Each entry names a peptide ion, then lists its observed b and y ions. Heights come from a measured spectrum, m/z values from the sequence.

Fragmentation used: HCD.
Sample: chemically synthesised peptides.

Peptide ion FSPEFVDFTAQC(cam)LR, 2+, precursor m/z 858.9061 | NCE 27
175.119 4 y1
235.108 4 b2
288.203 2 y2
448.234 6 y3
461.203 6 b4
576.292 8 y4
608.271 6 b5
628.808 1 y10++
647.329 13 y5
707.340 6 b6
741.856 100 y12++
748.377 19 y6
785.372 6 y13++
822.367 2 b7
895.445 21 y7
1010.472 47 y8
1109.541 26 y9
1256.609 21 y10
1385.652 5 y11
1482.705 6 y12

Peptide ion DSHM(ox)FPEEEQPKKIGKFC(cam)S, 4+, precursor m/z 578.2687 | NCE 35
106.050 17 y1
203.066 5 b2
244.084 5 b4++
266.081 43 y2
317.618 11 b5++
340.125 52 b3
366.145 21 b6++
413.149 14 y3
420.226 5 y7++
430.666 6 b7++
484.273 3 y8++
487.161 100 b4
491.210 3 b12+++
495.187 2 b8++
532.800 38 y9++
541.244 6 y4
559.615 32 y14+++
596.829 3 y10++
598.265 32 y5
634.229 100 b5
661.350 17 y11++
682.331 3 b17+++
703.336 2 y17+++
711.349 16 y6
725.872 41 y12++
790.393 29 y13++
838.919 21 y14++
839.444 32 y7
860.324 5 b7
967.539 3 y8
989.367 2 b8
1064.592 19 y9

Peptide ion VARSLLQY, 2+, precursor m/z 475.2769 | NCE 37
171.113 3 b2
182.081 93 y1
264.169 2 b5++
310.140 3 y2
327.214 14 b3
414.246 18 b4
527.330 95 b5
640.414 100 b6
768.473 33 b7
779.441 3 y6
850.478 4 y7

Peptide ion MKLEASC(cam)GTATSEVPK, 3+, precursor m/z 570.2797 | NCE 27
147.113 24 y1
244.166 81 y2
260.143 20 b2
280.158 2 y5++
330.682 10 y6++
343.234 9 y3
366.200 4 y7++
373.227 9 b3
410.688 4 b7++
416.724 3 y8++
439.199 3 b8++
472.277 7 y4
489.723 12 b9++
502.269 8 b4
525.250 14 y10++
559.309 45 y5
573.307 12 b5
575.765 5 b11++
660.356 100 y6
731.393 67 y7
789.396 11 y15++
820.369 10 b7
832.441 15 y8
877.391 10 b8
889.463 26 y9
978.438 14 b9
1049.493 8 y10
1366.598 3 b13

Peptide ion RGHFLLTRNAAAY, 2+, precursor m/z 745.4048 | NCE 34
182.081 90 y1
214.130 33 b2
253.118 55 y2
351.189 19 b3
413.240 19 b7++
491.291 88 b8++
498.257 31 b4
548.312 52 b9++
583.831 50 b10++
611.341 100 b5
619.349 60 b11++
654.868 79 b12++
665.337 26 y6
724.425 88 b6
766.384 40 y7
825.473 29 b7
879.468 48 y8
992.552 83 y9
1139.621 81 y10
1276.680 64 y11
1333.701 74 y12

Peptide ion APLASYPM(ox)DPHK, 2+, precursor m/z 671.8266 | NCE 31
147.113 12 y1
169.097 59 b2
282.181 68 b3
284.172 10 y2
353.218 34 b4
370.673 3 y6++
381.224 100 y3
440.250 13 b5
496.251 2 y4
531.240 3 y9++
603.314 14 b6
636.308 27 y11++
740.340 95 y6
903.403 32 y7
962.429 18 b9
990.435 73 y8
1061.472 63 y9
1174.556 31 y10

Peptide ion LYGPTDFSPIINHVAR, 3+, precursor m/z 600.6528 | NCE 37
175.119 11 y1
241.645 4 y4++
246.156 11 y2
277.155 10 b2
298.667 4 y5++
334.176 4 b3
345.224 12 y3
355.209 6 y6++
411.751 3 y7++
460.277 41 y8++
482.283 18 y4
503.793 14 y9++
577.327 4 y10++
596.326 40 y5
634.841 5 y11++
685.365 3 y12++
709.410 39 y6
733.891 1 y13++
762.402 2 y14++
822.494 13 y7
919.547 100 y8
1006.579 47 y9
1153.648 19 y10
1268.675 12 y11
1369.722 8 y12

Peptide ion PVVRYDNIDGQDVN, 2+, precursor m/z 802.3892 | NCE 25
133.061 10 y1
197.128 5 b2
232.129 8 y2
296.197 2 b3
347.156 4 y3
452.298 3 b4
532.236 3 y5
536.775 7 b9++
565.285 2 b10++
629.315 9 b11++
647.263 3 y6
686.828 100 b12++
730.388 6 b6
736.362 13 b13++
844.431 5 b7
957.515 14 b8
1072.542 11 b9
1129.564 3 b10
1257.622 7 b11
1372.649 9 b12
1407.650 1 y12
1471.718 2 b13

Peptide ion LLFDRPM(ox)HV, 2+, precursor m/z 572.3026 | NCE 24
118.086 19 y1
227.175 46 b2
255.145 18 y2
459.219 59 y7++
489.271 13 b4
513.763 64 b8++
515.761 44 y8++
645.372 11 b5
655.334 19 y5
770.361 15 y6
889.460 16 b7
917.430 100 y7
1026.519 15 b8
1030.514 12 y8